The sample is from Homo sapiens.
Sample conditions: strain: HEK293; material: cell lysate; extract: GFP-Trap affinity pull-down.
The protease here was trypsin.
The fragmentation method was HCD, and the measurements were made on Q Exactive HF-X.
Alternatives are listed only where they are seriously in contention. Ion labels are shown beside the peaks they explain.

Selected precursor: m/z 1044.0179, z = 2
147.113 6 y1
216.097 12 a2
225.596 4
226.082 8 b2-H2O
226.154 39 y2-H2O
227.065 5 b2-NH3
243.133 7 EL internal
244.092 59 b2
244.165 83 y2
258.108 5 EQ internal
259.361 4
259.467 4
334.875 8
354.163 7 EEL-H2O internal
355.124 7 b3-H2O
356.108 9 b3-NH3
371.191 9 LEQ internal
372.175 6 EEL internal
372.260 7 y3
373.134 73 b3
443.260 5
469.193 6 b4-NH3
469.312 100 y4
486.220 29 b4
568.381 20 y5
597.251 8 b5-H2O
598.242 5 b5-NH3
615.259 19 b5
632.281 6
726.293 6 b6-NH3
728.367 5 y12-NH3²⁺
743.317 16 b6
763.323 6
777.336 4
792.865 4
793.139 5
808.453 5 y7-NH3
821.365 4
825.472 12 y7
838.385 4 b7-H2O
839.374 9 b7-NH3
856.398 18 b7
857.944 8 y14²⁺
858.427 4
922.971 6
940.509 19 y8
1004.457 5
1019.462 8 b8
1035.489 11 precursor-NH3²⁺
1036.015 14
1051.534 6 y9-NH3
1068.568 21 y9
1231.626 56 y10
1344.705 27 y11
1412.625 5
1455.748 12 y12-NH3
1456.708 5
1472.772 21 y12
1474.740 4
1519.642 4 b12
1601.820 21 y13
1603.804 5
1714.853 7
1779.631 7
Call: NEELEQLYQDQEVPKPK
Match probability: 99%
Modifications: none
Formula: C91H143N23O33
Calculated mass: 2086.0219 Da
Precursor error: -0.3 ppm
Source protein: Pyridoxine-5'-phosphate oxidase (PNPO, Q9NVS9)
Residues whose order the peaks leave open: N1-E2, Q11-E12